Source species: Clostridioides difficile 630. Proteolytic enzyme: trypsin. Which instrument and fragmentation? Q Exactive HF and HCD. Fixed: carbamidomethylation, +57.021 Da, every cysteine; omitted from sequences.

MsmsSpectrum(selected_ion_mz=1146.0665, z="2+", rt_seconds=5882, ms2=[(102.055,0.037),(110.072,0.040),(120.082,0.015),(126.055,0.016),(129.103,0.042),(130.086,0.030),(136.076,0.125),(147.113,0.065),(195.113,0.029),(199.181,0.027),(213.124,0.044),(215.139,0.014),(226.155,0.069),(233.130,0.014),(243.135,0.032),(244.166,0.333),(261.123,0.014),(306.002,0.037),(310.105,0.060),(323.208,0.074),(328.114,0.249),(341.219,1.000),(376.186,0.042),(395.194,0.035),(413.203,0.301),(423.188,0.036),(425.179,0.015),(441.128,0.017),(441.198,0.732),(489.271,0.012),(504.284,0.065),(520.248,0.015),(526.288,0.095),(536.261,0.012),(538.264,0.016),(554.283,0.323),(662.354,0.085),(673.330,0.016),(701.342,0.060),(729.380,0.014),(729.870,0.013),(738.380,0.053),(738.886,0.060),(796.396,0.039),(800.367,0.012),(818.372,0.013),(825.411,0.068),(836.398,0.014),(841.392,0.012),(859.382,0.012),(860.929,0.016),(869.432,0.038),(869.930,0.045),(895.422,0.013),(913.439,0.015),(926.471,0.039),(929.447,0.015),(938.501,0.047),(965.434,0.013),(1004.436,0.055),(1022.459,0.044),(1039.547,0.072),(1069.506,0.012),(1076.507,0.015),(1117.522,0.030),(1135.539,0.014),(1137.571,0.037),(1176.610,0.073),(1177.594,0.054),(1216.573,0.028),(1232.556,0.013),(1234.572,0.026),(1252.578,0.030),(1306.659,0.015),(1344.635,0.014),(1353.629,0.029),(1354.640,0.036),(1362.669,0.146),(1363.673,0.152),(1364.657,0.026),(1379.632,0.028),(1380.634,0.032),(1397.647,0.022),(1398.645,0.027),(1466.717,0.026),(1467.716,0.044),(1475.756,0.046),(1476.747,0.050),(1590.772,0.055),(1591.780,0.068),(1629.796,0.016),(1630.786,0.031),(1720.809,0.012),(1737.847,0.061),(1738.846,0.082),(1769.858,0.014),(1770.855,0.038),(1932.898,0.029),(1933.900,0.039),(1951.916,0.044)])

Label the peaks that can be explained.
immonium E 102.055, immonium H 110.072, immonium F 120.082, y1-H2O+ 129.103, y1-NH3+ 130.086, immonium Y 136.076, y1+ 147.113, internal PP 195.113, internal TL 215.139, y2-H2O+ 226.155, internal YP-CO 233.130, internal EL 243.135, y2+ 244.166, internal YP 261.123, b3-H2O+ 310.105, y3-H2O+ 323.208, b3+ 328.114, y3+ 341.219, internal IFD 376.186, a4+ 413.203, b4-H2O+ 423.188, internal GEHT 425.179, b4+ 441.198, internal LIFD 489.271, y4+ 504.284, a5+ 526.288, b5+ 554.283, y6+ 662.354, y12-NH3++ 673.330, b6+ 701.342, y13-H2O++ 729.380, y13-NH3++ 729.870, y13++ 738.380, y13++ M+1 738.886, y7+ 825.411, y15++ 869.432, y15++ M+1 869.930, y8+ 938.501, y9+ 1039.547, y10+ 1176.610, b11-H2O+ 1234.572, b11+ 1252.578, b12+ 1353.629, b12+ M+1 1354.640, y12+ 1362.669, y12+ M+1 1363.673, b13+ 1466.717, b13+ M+1 1467.716, y13+ 1475.756, y13+ M+1 1476.747, y14+ 1590.772, y14+ M+1 1591.780, b14+ 1629.796, b14+ M+1 1630.786, y15-NH3+ 1720.809, y15+ 1737.847, y15+ M+1 1738.846, b16-H2O+ 1769.858, b17-H2O+ 1932.898, b17-NH3+ 1933.900

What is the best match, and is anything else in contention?
(pyro)-QSELIFDIGEHTLYGTYPPK
Confidence: 0.99